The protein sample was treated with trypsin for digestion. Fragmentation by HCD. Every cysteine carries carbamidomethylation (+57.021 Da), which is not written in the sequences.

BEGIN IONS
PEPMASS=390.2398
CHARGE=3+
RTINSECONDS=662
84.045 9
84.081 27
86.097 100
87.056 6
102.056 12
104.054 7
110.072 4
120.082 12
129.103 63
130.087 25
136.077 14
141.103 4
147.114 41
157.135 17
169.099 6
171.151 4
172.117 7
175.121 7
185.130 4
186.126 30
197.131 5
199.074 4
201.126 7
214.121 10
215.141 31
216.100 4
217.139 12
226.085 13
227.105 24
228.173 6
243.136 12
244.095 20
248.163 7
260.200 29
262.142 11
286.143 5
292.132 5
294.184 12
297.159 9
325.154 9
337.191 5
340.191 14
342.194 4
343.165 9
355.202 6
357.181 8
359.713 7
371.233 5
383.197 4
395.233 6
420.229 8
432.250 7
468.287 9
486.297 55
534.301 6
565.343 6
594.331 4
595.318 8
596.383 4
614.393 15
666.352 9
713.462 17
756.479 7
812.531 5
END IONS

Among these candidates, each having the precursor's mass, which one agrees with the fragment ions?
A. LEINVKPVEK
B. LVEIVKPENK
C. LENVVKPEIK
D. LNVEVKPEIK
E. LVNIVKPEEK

Choose C, LENVVKPEIK. Match counts for b and y ions: 2 for A, 1 for B, 8 for C, 5 for D and 1 for E.

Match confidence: 99%
Fragment assignments: 86.097: immonium L/I | 129.103: y1-H2O | 486.297: y4 | 147.114: y1 | 215.141: a2 | 186.126: NV-CO internal | 260.200: y2 | 84.081: immonium K-NH3 | 130.087: y1-NH3 | 227.105: PE internal | 244.095: EN internal | 713.462: y6 | 614.393: y5 | 340.191: PEI internal | 226.085: EN-H2O internal | 102.056: immonium E | 243.136: b2 | 214.121: NV internal | 468.287: y4-H2O | 325.154: ENV-H2O internal | 343.165: ENV internal | 84.045: immonium E-H2O | 357.181: b3 | 87.056: immonium N | 228.173: VK internal | 355.202: KPE internal | 371.233: y3-H2O | 812.531: y7 | 337.191: KPE-H2O internal | 216.100: EN-CO internal | 596.383: y5-H2O